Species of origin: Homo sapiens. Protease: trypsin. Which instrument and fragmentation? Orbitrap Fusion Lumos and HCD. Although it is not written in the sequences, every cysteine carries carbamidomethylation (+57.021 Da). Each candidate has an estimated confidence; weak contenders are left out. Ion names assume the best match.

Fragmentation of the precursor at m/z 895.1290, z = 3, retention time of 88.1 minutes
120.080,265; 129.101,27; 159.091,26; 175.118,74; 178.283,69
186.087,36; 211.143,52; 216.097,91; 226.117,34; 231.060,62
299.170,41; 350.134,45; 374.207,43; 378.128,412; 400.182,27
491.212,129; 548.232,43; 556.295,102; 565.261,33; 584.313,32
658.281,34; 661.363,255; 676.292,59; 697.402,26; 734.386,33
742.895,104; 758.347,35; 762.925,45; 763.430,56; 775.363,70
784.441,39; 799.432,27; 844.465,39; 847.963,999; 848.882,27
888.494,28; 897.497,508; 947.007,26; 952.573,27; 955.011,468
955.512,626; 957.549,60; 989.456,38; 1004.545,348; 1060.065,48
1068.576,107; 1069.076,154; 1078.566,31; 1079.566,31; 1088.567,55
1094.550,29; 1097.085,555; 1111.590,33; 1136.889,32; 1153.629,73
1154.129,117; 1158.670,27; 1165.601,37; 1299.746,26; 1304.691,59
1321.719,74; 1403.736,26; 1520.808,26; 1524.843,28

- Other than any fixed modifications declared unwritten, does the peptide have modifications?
  Nope.

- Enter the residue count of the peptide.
  The peptide has 23 residues.

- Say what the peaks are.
  * 175.118 = y1 +R
* 784.441 = y6
* 1111.590 = y9 +PTE
* 556.295 = y9^2+
* 1321.719 = y11 +PL
* 661.363 = y11^2+
* 742.895 = y12^2+ +Y
* 799.432 = y13^2+ +L
* 847.963 = y14^2+ +P
* 897.497 = y15^2+ +V
* 955.011 = y16^2+ +D
* 1004.545 = y17^2+ +V
* 1068.576 = y18^2+ +Q
* 1097.085 = y19^2+ +G
* 1153.629 = y20^2+ +L
* 231.060 = b2 +DD
* 378.128 = b3 +F
* 491.212 = b4 +L
* 548.232 = b5 +G
* 676.292 = b6 +Q
* 775.363 = b7 +V
* 989.456 = b9 +DV
* 1094.550 = y9-17
* 1304.691 = y11-17
* 734.386 = y12-17^2+
* 888.494 = y15-18^2+
* 1060.065 = y18-17^2+
* 1088.567 = y19-17^2+
* 658.281 = b6-18
* 350.134 = a3
* 186.087 = internal GQ
* 211.143 = internal PL
* 299.170 = internal LGQ
* 374.207 = internal PLY
* 400.182 = internal GQVD
* 120.080 = Imm-F
* 955.512 = y16^2+ 13C
* 1069.076 = y18^2+ 13C
* 1154.129 = y20^2+ 13C

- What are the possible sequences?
  DDFLGQVDVPLYPLPTENPRLER 99%

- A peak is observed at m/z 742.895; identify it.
  m/z 742.895 is due to y12^2+, that is, the last 12 residues (YPLPTENPRLER), charge 2+.

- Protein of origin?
  E3 ubiquitin-protein ligase NEDD4 (NEDD4, P46934), residues 519 to 541.

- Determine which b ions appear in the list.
  b2, b3, b4, b5, b6, b7 and b9.

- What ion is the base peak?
  m/z 847.963: y14^2+, the last 14 residues (PLYPLPTENPRLER), charge 2+.